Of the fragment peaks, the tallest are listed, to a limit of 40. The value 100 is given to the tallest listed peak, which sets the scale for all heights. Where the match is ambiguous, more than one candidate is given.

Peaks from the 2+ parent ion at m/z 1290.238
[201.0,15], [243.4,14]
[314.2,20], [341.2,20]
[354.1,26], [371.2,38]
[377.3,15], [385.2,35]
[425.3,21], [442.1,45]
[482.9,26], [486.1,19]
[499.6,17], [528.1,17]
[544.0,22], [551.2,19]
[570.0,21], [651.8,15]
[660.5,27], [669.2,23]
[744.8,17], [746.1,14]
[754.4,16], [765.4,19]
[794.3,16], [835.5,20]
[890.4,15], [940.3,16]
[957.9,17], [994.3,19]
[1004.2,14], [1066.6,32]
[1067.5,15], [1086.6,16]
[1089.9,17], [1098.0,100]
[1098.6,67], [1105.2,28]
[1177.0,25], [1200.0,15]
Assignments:
371.2 → y3 +PVR
442.1 → y4 +A
570.0 → y5 +Q
1098.0 → y20 2+
385.2 → b4
1105.2 → b21 2+
354.1 → y3-NH3
765.4 → y7-NH3
Leading candidate: ALAELPSREGLLSM(ox)LLSVLQAPVR [60%]
Precursor neutral mass: 2578.461 Da

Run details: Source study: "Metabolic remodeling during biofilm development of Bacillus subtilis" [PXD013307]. This sample is of Bacillus subtilis subsp. subtilis NCIB 3610 = ATCC 6051 = DSM 10 origin. Sample details: strain: NCIB 3610; material: pellicle biofilm cells; time: 28 h. The proteins had been digested by trypsin. Tandem mass spectra were obtained by HCD. Fragment tolerance: 0.5 m/z.